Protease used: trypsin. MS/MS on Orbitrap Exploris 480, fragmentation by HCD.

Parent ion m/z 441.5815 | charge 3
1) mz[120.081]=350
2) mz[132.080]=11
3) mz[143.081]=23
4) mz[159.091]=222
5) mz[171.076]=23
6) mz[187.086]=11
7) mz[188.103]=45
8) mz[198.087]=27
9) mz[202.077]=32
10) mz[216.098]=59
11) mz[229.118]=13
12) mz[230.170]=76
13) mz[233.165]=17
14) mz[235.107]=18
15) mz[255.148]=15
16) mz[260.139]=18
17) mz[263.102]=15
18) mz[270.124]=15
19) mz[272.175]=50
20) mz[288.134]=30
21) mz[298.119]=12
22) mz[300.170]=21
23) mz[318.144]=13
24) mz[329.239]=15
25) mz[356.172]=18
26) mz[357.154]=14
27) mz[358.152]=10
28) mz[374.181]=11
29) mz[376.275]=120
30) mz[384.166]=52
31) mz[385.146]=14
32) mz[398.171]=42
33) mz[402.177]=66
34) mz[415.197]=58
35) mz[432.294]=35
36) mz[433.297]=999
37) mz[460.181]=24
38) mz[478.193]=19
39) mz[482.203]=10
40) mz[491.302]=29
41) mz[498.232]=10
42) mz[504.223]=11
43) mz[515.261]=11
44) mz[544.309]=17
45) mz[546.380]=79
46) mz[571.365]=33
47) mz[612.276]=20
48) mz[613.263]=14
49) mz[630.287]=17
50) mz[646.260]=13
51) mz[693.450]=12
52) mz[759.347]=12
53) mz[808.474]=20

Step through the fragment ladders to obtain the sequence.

Precursor (3+) at m/z 441.5815: neutral mass 1321.723 Da.

y fragments, read from the C-terminus, starting with one water and one proton (19.018):
y1 376.275: +357.257 = K(+229.16)
y2 433.297: +57.022 = G
y3 546.380: +113.083 = L/I
y4 693.450: +147.070 = F
y5 808.474: +115.024 = D
What remains between the final y ion and the whole peptide (MH+)? 514.26 = an open gap

b ladder, starting at 1.007 for a proton, read from the N-terminus:
b2 216.098: +215.091 = a gap consistent with N + T, or Q + S
b3 402.177: +186.079 = W
b4 515.261: +113.084 = L/I
b5 630.287: +115.026 = D

These singly charged ions give only part of the sequence: <gap 215.091>WLDFLGK[+229.1629]. Any L could be I.

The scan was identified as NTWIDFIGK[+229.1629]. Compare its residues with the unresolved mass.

The gap of 215.091 is NT, calculated 215.091.
Total: 1321.723 Da calculated, 1321.723 Da from the precursor.

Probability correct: 0.99
Explained peaks: Imm-F = 120.081, Imm-W = 159.091, a2 = 188.103, b2-H2O = 198.087, b2 = 216.098, int(ID) = 229.118, whole tag = 230.170, int(DF-CO) = 235.107, int(TW-CO) = 260.139, int(DF) = 263.102, int(TW-H2O) = 270.124, int(WI-CO) = 272.175, int(TW) = 288.134, int(WI) = 300.170, a3 = 374.181, y1 = 376.275, b3-H2O = 384.166, b3-NH3 = 385.146, b3 = 402.177, int(WID) = 415.197, y2 = 433.297, b4-NH3 = 498.232, b4 = 515.261, y3 = 546.380, b5-H2O = 612.276, b5-NH3 = 613.263, b5 = 630.287, y4 = 693.450, b6-H2O = 759.347, y5 = 808.474